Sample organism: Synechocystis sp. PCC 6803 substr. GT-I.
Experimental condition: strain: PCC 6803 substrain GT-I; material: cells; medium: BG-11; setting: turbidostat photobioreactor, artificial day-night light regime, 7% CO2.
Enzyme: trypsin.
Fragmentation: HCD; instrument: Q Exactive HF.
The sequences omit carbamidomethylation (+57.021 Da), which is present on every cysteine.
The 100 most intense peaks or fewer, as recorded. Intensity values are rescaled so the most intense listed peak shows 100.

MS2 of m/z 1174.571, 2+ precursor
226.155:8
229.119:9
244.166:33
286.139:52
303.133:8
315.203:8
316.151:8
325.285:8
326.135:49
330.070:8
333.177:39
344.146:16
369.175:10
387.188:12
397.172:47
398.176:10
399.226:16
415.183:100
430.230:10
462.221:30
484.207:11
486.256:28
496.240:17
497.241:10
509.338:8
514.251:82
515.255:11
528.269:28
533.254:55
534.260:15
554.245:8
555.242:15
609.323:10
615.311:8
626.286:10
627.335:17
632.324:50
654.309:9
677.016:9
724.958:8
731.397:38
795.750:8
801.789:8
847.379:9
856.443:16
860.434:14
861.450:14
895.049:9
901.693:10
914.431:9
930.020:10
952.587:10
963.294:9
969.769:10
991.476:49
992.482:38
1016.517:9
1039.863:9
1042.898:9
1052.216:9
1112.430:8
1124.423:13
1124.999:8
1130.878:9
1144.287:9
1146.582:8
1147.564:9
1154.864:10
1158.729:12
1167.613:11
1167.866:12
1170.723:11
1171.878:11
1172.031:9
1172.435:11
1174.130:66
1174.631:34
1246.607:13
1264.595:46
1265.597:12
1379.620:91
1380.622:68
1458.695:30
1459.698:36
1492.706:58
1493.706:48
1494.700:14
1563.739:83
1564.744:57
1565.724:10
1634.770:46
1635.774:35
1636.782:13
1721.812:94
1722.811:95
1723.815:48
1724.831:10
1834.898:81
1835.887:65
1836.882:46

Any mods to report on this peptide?
No, none.

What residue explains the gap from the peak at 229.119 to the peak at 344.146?
Peak-to-peak difference 115.027; matches aspartate (D), residue mass 115.027.

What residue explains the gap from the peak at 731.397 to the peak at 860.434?
Difference 129.037, in line with glutamate (E) (residue mass 129.043).

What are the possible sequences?
EVDAVISAAIDCIMEVVAEGEK, 0.99

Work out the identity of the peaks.
b2 = 229.119; internal-VDA = 286.139; a3 = 316.151; b3-H2O = 326.135; y3 = 333.177; b3 = 344.146; a4 = 387.188; b4-H2O = 397.172; b4-H2O isotope = 398.176; internal-DAVI = 399.226; b4 = 415.183; y4 = 462.221; a5 = 486.256; b5-H2O = 496.240; b5-H2O isotope = 497.241; b5 = 514.251; b5 isotope = 515.255; y5 = 533.254; y5 isotope = 534.260; b6-H2O = 609.323; b6 = 627.335; y6 = 632.324; y7 = 731.397; b9 = 856.443; y8 = 860.434; y9 = 991.476; y9 isotope = 992.482; y11 = 1264.595; y11 isotope = 1265.597; y12 = 1379.620; y12 isotope = 1380.622; y13 = 1492.706; y13 isotope = 1493.706; y13 2nd isotope = 1494.700; y14 = 1563.739; y14 isotope = 1564.744; y15 = 1634.770; y15 isotope = 1635.774; y15 2nd isotope = 1636.782; y16 = 1721.812; y16 isotope = 1722.811; y16 2nd isotope = 1723.815; y16 3rd isotope = 1724.831; y17 = 1834.898; y17 isotope = 1835.887; y17 2nd isotope = 1836.882

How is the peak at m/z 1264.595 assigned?
The annotation at m/z 1264.595 is y11, which stands for the last 11 residues (CIMEVVAEGEK), charge 1+.

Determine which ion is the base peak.
The peak at m/z 415.183 is b4: the first 4 residues (EVDA), charge 1+.